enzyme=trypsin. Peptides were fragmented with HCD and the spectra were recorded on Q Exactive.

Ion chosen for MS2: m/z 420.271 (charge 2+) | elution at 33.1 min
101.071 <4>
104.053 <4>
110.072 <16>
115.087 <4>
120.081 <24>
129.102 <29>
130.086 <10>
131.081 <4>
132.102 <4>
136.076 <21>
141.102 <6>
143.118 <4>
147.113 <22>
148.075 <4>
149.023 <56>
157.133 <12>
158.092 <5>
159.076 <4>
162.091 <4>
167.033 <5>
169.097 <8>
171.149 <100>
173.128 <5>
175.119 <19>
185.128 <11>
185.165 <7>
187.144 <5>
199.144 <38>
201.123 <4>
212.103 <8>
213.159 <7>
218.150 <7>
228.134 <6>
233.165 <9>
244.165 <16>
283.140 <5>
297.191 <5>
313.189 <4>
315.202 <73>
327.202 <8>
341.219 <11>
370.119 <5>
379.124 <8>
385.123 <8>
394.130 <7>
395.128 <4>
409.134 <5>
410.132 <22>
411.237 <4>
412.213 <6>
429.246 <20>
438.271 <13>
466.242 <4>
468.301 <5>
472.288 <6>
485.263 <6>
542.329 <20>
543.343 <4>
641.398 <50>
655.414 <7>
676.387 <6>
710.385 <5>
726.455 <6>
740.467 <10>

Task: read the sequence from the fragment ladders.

From precursor m/z 420.271 and charge 2+, the neutral mass comes to 838.527 Da.

y ladder, read from the C-terminal end, beginning with water plus a proton (19.018):
y1 147.113: +128.095 = K
y2 218.150: +71.037 = A
y3 315.202: +97.052 = P
y4 429.246: +114.044 = N
y5 542.329: +113.083 = L/I
y6 641.398: +99.069 = V
y7 740.467: +99.069 = V
Final y -> MH+: 99.07 = V

matched_peptide = VVVLNPAK; calculated_mass = 838.528 Da. The mass differences alone cannot distinguish L from I.

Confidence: 99%
Matched peaks: 129.10 y1-H2O; 130.09 y1-NH3; 141.10 PA-CO internal; 147.11 y1; 169.10 PA internal; 171.15 a2; 185.17 VL-CO internal; 199.14 b2; 201.12 y2-NH3; 212.10 NP internal; 213.16 VL internal; 218.15 y2; 228.13 LN internal; 283.14 NPA internal; 297.19 y3-H2O; 315.20 y3; 327.20 VLN internal; 411.24 y4-H2O; 429.25 y4; 542.33 y5; 641.40 y6; 740.47 y7